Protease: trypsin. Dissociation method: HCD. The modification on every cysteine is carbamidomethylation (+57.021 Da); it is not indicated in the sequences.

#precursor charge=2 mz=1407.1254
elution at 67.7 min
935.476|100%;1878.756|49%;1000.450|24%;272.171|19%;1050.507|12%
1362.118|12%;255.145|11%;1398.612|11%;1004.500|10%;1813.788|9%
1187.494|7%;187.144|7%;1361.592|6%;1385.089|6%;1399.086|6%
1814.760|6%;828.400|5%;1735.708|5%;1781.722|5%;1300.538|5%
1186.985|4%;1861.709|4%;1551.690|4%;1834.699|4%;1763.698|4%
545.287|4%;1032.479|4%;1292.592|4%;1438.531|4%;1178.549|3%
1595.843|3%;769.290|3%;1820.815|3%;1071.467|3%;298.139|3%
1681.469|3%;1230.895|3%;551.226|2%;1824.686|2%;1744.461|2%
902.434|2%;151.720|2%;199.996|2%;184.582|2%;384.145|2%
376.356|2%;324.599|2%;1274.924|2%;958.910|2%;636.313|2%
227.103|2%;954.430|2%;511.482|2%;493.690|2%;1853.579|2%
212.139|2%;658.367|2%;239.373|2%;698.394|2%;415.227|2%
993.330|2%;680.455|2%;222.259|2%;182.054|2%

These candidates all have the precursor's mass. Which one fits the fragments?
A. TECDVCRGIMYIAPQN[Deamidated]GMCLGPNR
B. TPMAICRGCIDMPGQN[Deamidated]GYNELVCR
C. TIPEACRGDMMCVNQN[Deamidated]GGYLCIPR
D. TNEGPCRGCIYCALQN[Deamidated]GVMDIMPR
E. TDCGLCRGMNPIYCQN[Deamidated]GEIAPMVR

Option C, TIPEACRGDMMCVNQN[Deamidated]GGYLCIPR. The matched b and y ions number 0 for A, 0 for B, 15 for C, 1 for D and 0 for E.

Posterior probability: 98%
Fragment annotation:
187.144,a2+
227.103,int(PE)
255.145,y2-NH3+
272.171,y2+
298.139,int(PEA)
545.287,y4+
658.367,y5+
828.400,b7+
935.476,y8+
1000.450,b9+
1050.507,y9+
1071.467,y18++
1178.549,y10+
1186.985,y20++
1187.494,y20++ iso1
1292.592,y11+
1398.612,precursor-NH3++
1551.690,y13+
1763.698,b15+
1813.788,y15+
1861.709,b16-NH3+
1878.756,b16+